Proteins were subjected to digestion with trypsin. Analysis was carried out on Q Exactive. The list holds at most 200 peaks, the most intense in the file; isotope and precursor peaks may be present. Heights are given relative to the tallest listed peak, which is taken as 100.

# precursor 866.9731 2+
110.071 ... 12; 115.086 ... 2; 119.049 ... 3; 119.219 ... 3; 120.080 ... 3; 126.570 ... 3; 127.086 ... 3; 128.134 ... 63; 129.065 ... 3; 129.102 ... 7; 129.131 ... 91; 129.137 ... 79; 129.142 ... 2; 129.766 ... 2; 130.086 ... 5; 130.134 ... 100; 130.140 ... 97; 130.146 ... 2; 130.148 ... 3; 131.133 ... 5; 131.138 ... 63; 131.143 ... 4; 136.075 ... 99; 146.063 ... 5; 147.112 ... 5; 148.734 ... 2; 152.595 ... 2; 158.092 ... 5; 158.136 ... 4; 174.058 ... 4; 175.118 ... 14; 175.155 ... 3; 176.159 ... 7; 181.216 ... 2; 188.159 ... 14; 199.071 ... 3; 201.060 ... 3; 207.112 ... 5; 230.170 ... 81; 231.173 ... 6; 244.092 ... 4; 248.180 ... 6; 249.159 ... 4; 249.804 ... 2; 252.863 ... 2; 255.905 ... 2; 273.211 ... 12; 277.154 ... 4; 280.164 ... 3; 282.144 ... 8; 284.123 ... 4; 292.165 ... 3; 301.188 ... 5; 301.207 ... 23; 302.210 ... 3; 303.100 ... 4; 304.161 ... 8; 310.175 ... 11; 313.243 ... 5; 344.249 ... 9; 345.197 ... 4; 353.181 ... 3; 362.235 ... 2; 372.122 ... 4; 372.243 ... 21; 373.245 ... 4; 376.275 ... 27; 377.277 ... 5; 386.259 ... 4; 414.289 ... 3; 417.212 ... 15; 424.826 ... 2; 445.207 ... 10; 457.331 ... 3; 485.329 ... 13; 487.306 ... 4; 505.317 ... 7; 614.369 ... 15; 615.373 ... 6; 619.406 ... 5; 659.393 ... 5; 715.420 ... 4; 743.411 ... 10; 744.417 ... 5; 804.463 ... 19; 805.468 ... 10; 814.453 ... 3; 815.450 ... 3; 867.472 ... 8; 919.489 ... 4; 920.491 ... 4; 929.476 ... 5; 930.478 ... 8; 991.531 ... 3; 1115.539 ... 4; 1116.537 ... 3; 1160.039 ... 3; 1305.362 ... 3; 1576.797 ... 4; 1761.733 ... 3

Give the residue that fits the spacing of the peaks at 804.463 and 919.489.
The two peaks differ by 115.026; this matches asparagine (N) with deamidation, residue mass 115.027.

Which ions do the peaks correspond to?
y1+ +K(+229.16) 376.275, y2+ +E 505.317, y5+ +GEI 804.463, y6+ +N(+0.98) 919.489, b1+ +(+229.16)-A 301.207, b2+ +A 372.243, b3+ +L 485.329, b4+ +E 614.369, b5+ +E 743.411, b6+ +A 814.453, b7+ +N(+0.98) 929.476, b9+ +GE 1115.539, y2-H2O+ 487.306, a1+ 273.211, a2+ 344.249, a3+ 457.331, a5+ 715.420, internal AN(+0.98)G 244.092, tag ion 230.170, reporter ion 128.134, reporter ion 129.131, reporter ion 129.137, reporter ion 129.142, reporter ion 130.134, reporter ion 130.140, reporter ion 130.146, reporter ion 130.148, reporter ion 131.133, reporter ion 131.138, reporter ion 131.143, tag ion isotope 231.173, b1+ isotope 302.210, b2+ isotope 373.245, y1+ isotope 377.277, b4+ isotope 615.373, b5+ isotope 744.417, y5+ isotope 805.468, b6+ isotope 815.450, y6+ isotope 920.491, b9+ isotope 1116.537

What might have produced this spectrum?
(+229.16)-AALEEAN(+0.98)GEIEK(+229.16)
Certainty: 0.99
Next best: n/a

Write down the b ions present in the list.
b1, b2, b3, b4, b5, b6, b7 and b9.

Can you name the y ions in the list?
y1, y2, y5 and y6.

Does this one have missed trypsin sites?
The peptide contains none.

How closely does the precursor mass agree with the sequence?
By calculation the m/z is 866.9721, which means an error of +1.2 ppm.